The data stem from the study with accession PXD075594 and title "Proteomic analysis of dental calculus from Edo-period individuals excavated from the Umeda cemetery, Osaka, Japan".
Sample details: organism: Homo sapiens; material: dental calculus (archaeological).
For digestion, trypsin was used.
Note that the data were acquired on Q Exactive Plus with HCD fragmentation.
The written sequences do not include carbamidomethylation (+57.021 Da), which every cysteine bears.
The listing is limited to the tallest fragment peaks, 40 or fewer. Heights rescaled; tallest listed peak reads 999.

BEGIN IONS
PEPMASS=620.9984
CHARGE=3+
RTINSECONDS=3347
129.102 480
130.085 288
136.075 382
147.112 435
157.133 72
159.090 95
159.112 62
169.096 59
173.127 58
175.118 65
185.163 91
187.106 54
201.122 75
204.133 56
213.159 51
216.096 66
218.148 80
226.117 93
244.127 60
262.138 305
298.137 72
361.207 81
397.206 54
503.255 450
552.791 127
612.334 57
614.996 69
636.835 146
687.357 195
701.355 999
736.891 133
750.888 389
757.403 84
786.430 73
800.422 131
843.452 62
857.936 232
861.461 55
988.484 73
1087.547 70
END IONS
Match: ARYLTREDVPAEVVDK
How sure: 90%
Also possible: n/a
Mods: none
Intensity explained: 77%
Backbone bonds with an ion: 7 of 15
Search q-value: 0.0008
Precursor neutral mass: 1859.973 Da
Fragment matches:
y1-H2O	129.102
y1-NH3	130.085
immonium Y	136.075
y1	147.112
int(PA)	169.096
y2-H2O	244.127
y2	262.138
int(PAE)	298.137
y3	361.207
int(VPAE)	397.206
b8^2	503.255
b9^2	552.791
precursor-H2O^3	614.996
b11^2	636.835
b12^2	701.355
b13^2	750.888
y7	757.403
b14^2	800.422
b15^2	857.936
b8-NH3	988.484
b9-NH3	1087.547